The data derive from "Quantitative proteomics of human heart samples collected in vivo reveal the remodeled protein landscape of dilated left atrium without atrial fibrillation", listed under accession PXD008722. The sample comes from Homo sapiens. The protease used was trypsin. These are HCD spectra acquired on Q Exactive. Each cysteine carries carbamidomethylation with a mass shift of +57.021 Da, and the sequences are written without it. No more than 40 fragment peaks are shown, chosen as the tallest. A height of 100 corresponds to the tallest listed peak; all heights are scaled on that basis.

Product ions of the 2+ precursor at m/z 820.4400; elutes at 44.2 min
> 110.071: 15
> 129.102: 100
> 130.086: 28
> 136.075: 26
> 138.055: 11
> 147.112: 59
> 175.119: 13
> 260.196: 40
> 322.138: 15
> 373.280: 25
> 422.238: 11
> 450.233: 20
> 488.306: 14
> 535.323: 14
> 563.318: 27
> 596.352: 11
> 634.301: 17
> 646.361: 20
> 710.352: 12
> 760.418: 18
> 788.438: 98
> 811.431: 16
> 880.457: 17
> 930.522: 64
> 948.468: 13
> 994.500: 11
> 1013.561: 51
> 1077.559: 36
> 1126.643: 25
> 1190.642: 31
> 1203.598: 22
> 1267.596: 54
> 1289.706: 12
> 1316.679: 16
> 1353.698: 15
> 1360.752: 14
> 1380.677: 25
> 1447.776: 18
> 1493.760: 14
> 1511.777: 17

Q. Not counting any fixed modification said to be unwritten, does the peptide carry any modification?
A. The answer is yes: oxidation on M6.

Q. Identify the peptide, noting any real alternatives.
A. KSAYLM(ox)GLNSADLLK
Certainty: firm

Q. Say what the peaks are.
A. y1-H2O = 129.102 | y1-NH3 = 130.086 | immonium Y = 136.075 | y1 = 147.112 | y2 = 260.196 | internal-SAY = 322.138 | y3 = 373.280 | a4 = 422.238 | b4 = 450.233 | y4 = 488.306 | a5 = 535.323 | b5 = 563.318 | b12 2+ = 634.301 | b6 = 710.352 | y7 = 760.418 | p-CH4SO 2+ = 788.438 | p-H2O 2+ = 811.431 | b8 = 880.457 | y9 = 930.522 | b9 = 994.500 | y10-CH4SO = 1013.561 | y10 = 1077.559 | y11-CH4SO = 1126.643 | y11 = 1190.642 | b12-CH4SO = 1203.598 | b12 = 1267.596 | y12-CH4SO = 1289.706 | b13-CH4SO = 1316.679 | y12 = 1353.698 | y13-CH4SO = 1360.752 | b13 = 1380.677 | y14-CH4SO = 1447.776 | b14 = 1493.760 | y14 = 1511.777